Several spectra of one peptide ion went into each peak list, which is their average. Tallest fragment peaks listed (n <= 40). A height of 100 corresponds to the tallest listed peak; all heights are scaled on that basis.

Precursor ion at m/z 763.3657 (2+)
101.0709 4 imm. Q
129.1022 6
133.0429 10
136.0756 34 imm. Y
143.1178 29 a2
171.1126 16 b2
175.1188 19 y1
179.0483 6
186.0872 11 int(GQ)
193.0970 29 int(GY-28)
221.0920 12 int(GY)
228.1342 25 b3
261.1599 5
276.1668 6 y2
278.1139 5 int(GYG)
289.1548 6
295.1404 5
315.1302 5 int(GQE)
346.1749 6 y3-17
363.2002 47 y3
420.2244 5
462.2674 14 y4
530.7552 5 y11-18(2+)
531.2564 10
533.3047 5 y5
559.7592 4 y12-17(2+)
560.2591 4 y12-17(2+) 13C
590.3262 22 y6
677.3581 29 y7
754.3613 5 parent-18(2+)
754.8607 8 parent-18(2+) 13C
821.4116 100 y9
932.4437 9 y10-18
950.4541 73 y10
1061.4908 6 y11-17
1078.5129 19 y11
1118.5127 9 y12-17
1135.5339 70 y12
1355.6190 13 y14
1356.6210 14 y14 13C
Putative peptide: GIGYGQEGSSGAVSTR (confidence 0.99)
PTMs: none; Molecular formula: C62H100N20O25; Theoretical neutral mass: 1524.7168 Da; Intensity explained: 93%; Cleavages seen: 13 of 15

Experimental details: The analysed material came from Homo sapiens. Spectra were acquired by HCD fragmentation.